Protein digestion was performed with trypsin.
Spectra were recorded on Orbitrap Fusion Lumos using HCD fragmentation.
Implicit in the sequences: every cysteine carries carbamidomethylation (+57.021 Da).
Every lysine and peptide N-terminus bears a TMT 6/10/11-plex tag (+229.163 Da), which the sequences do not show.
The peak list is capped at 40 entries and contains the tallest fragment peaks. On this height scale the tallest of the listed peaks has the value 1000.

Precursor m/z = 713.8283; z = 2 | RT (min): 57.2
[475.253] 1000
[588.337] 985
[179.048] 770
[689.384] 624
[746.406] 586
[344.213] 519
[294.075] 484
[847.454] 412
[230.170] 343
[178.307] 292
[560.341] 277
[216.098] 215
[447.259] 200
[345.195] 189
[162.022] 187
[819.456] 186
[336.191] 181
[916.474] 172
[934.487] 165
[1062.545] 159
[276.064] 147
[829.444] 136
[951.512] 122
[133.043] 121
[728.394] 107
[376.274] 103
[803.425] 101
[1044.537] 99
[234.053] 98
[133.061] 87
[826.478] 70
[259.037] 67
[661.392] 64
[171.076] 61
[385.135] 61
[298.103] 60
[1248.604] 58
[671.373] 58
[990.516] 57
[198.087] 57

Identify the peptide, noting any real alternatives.
NMITGTSQADC
Posterior probability: 0.99

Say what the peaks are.
475.25 b2; 588.34 b3; 179.05 y1; 689.38 b4; 746.41 b5; 344.21 b1; 294.08 y2; 847.45 b6; 230.17 cleaved tag; 560.34 a3; 216.10 int(SQ); 447.26 a2; 819.46 a6; 916.47 b7-H2O; 934.49 b7; 1062.55 b8; 276.06 y2-H2O; 829.44 b6-H2O; 133.04 imm C(cam); 728.39 b5-H2O; 1044.54 b8-H2O; 661.39 a4; 1248.60 b10; 671.37 b4-H2O; 198.09 int(SQ-H2O)

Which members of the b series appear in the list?
b1, b2, b3, b4, b5, b6, b7, b8 and b10.

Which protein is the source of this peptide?
Elongation factor 1-alpha 1 (Eef1a1, P10126), residues 101 to 111; the same sequence is also encoded elsewhere (other genes: 1).